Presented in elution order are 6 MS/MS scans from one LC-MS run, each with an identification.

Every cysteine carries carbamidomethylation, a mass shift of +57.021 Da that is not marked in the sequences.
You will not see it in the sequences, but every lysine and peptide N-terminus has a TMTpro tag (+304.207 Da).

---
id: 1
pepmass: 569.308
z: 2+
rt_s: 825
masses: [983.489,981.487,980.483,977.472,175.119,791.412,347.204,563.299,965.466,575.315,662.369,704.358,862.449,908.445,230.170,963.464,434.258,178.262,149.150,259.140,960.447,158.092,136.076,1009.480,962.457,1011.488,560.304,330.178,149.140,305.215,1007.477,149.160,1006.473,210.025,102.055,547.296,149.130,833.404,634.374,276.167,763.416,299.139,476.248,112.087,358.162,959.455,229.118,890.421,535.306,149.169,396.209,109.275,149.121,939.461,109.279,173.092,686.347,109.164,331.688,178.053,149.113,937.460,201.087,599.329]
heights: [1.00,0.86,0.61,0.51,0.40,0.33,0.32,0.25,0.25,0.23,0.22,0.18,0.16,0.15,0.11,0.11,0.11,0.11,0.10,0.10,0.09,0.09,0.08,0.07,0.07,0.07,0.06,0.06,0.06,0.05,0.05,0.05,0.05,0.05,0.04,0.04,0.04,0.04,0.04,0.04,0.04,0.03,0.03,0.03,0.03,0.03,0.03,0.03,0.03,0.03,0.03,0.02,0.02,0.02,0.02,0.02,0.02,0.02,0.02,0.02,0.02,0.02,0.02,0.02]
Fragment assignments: 175.119 y1 | 276.167 y2 | 347.204 y3 | 476.248 y4 | 575.315 y5 | 704.358 y6 | 434.258 b1 | 563.299 b2 | 662.369 b3 | 791.412 b4 | 862.449 b5 | 158.092 y1-NH3 | 259.140 y2-NH3 | 330.178 y3-NH3 | 686.347 y6-H2O | 535.306 a2 | 634.374 a3 | 763.416 a4 | 560.304 p-H2O²⁺ | 358.162 int EVE | 102.055 Imm-E | 112.087 Imm-R-NH3 | 305.215 intact tag
Call: EEVEATR [0.99]

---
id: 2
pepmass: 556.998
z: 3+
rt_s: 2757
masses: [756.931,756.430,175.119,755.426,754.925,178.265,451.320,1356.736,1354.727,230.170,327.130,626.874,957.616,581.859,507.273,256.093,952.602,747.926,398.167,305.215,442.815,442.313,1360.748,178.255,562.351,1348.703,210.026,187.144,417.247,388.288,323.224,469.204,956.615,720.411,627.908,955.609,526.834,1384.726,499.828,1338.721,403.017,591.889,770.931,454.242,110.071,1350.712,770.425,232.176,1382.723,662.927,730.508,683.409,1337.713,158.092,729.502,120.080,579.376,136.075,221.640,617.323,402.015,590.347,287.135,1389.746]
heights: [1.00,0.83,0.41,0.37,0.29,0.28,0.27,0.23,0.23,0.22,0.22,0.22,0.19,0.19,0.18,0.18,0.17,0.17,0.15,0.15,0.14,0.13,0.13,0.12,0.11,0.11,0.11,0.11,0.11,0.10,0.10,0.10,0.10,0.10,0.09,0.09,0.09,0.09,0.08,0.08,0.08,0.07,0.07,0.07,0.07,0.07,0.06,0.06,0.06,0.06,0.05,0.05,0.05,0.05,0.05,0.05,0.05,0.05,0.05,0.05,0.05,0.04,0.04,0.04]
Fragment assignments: 175.119 y1 | 417.247 y3 | 617.323 y5 | 581.859 y7²⁺ | 507.273 b2 | 526.834 b4²⁺ | 562.351 b5²⁺ | 626.874 b6²⁺ | 683.409 b7²⁺ | 158.092 y1-NH3 | 287.135 y2-NH3 | 305.215 intact tag
Call: SDLKAELER [0.99]

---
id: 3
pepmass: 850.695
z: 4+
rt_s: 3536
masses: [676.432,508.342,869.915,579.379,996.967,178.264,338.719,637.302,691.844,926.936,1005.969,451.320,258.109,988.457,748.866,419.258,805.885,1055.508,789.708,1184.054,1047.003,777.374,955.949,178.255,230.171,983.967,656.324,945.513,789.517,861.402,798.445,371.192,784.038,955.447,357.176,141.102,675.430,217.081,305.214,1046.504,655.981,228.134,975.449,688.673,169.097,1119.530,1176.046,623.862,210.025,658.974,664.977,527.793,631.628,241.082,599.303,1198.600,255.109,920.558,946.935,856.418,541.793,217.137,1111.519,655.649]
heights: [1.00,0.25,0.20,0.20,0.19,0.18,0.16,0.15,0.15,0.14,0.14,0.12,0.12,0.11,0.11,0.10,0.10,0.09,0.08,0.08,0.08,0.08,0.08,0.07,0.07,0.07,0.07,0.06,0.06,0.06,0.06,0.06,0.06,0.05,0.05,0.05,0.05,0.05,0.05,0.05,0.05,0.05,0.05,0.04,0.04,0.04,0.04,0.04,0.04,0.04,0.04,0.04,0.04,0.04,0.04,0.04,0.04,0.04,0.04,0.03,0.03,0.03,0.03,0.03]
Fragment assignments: 451.320 y1 | 508.342 y2 | 579.379 y3 | 676.432 y4 | 338.719 y4²⁺ | 789.517 y5 | 920.558 y6 | 419.258 b2 | 798.445 b6 | 945.513 b7 | 541.793 b8²⁺ | 599.303 b9²⁺ | 656.324 b10²⁺ | 691.844 b11²⁺ | 748.866 b12²⁺ | 777.374 b13²⁺ | 805.885 b14²⁺ | 869.915 b15²⁺ | 926.936 b16²⁺ | 955.447 b17²⁺ | 1005.969 b18²⁺ | 1055.508 b19²⁺ | 1119.530 b20²⁺ | 1184.054 b21²⁺ | 861.402 b15-NH3²⁺ | 946.935 b17-NH3²⁺ | 996.967 b18-H2O²⁺ | 1046.504 b19-H2O²⁺ | 141.102 int PA-CO | 169.097 int PA | 228.134 int VQ | 258.109 int QE | 357.176 int VQE | 371.192 int QEI | 305.214 intact tag | 955.949 b17²⁺ M+1 | 1047.003 b19-H2O²⁺ M+1
Call: GGPPGQFHDNANGGQNGTVQEIMIPAGK [0.99]

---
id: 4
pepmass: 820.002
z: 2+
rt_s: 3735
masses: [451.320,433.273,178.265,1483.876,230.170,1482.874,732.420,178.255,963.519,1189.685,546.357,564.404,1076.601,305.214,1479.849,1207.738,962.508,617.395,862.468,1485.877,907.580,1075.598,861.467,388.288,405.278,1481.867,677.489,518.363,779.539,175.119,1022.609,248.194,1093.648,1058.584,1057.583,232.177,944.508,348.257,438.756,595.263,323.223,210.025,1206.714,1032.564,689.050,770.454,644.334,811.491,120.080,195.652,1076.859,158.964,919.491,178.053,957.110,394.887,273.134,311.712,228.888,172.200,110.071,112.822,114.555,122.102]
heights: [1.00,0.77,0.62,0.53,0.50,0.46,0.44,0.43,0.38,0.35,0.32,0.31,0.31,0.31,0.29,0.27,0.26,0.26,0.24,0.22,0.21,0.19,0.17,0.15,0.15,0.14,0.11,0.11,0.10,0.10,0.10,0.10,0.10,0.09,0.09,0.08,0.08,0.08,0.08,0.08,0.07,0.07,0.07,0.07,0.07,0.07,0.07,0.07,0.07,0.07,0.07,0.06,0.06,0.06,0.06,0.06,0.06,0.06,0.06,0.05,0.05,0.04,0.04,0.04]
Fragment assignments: 451.320 y1 | 564.404 y2 | 677.489 y3 | 907.580 y5 | 1022.609 y6 | 1093.648 y7 | 1206.714 y8 | 433.273 b1 | 546.357 b2 | 617.395 b3 | 732.420 b4 | 861.467 b5 | 962.508 b6 | 1075.598 b7 | 944.508 b6-H2O | 1057.583 b7-H2O | 405.278 a1 | 518.363 a2 | 811.491 p-NH3²⁺ | 305.214 intact tag | 1058.584 b7-H2O M+1
Call: QLADETLLK [0.99]

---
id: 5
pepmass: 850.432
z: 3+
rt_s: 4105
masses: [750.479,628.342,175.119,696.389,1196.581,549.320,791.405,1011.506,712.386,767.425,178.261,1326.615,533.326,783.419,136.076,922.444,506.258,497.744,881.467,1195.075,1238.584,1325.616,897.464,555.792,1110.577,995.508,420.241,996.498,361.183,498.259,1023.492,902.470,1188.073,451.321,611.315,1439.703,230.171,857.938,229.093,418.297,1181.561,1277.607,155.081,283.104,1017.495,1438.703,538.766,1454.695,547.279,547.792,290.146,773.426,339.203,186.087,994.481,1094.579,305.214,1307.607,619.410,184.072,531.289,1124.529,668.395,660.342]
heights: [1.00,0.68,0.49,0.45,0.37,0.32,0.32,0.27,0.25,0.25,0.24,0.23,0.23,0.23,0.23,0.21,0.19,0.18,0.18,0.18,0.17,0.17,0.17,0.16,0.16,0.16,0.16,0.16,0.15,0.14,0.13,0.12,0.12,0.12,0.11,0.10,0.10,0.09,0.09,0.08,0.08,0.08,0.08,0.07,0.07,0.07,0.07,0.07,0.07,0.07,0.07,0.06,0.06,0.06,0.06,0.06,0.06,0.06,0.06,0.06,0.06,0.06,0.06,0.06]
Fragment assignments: 175.119 y1 | 660.342 y6 | 773.426 y7 | 902.470 y8 | 1017.495 y9 | 857.938 y14²⁺ | 922.444 y15²⁺ | 418.297 b1 | 305.214 intact tag
Call: LCQENQWLRDELAGTQQR [0.90]
Further peaks fit a co-eluting peptide: DLYANNVLSGGTTM(ox)YPGIADR/3 at m/z 850.10, with 290.146 y2 | 361.183 y3 | 531.289 y5 | 533.326 b2 | 628.342 y6 | 696.389 b3 | 767.425 b4 | 791.405 y7 | 881.467 b5 | 995.508 b6 | 1094.579 b7 | 1454.695 y14

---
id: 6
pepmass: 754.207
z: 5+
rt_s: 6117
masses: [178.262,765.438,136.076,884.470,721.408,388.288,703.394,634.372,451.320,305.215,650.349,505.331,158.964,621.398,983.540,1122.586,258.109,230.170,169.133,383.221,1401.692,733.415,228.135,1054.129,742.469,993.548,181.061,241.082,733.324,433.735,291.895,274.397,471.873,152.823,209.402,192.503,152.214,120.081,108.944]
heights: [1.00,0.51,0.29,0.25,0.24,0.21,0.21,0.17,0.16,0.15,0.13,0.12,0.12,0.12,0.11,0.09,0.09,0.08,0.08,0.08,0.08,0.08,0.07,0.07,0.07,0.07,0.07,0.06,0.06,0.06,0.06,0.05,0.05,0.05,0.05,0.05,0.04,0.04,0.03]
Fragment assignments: 765.438 y7 | 383.221 y7²⁺ | 993.548 y9 | 1122.586 y10 | 505.331 b2 | 634.372 b3 | 721.408 b4 | 884.470 b5 | 983.540 b6 | 703.394 b4-H2O | 228.135 int VQ | 258.109 int QE | 733.324 int PVFMEE | 733.415 int GQDK | 120.081 Imm-F | 136.076 Imm-Y | 305.215 intact tag
Call: TVESYVQEVVGQDKPVFMEEVPLAHTAR [0.90]

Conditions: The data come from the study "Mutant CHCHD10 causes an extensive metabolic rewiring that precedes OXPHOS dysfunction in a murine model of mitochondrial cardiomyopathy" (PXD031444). This sample is of Mus musculus origin. Conditions of this sample: material: heart. The proteins were cleaved with trypsin. Instrument = Orbitrap Fusion Lumos; fragmentation = HCD.